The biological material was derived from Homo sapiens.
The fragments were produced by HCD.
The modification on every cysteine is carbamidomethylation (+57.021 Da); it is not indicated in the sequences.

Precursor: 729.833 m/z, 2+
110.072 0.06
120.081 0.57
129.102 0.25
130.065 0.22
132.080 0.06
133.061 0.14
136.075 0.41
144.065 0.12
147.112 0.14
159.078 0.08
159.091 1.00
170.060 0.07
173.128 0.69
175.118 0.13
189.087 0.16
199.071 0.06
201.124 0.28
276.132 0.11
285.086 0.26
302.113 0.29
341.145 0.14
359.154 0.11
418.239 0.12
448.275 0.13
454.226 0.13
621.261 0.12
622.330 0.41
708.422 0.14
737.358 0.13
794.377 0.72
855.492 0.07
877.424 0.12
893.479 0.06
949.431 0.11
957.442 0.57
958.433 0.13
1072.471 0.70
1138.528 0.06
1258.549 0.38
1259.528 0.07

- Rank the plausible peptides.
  {"SIWDYGN(+0.98)GFAATR": "99%"}

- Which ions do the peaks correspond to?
  immonium W 159.091, y8+ 794.377, y10+ 1072.471, a2+ 173.128, immonium F 120.081, y9+ 957.442, immonium Y 136.075, y6+ 622.330, y11+ 1258.549, int. WD 302.113, b2+ 201.124, y1+ 175.118, y7+ 737.358, y4+ 418.239, y11-NH3++ 621.261, int. GFA 276.132

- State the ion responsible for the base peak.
  m/z 159.091 is assigned as immonium W, that is, the immonium ion of tryptophan.

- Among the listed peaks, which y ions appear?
  y1, y4, y6, y7, y8, y9, y10 and y11.

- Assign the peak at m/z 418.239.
  The peak at m/z 418.239 belongs to y4+, i.e. the last 4 residues (AATR), charge 1+.

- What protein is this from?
  Gastrokine-1 (GKN1, Q9NS71), residues 62 to 74.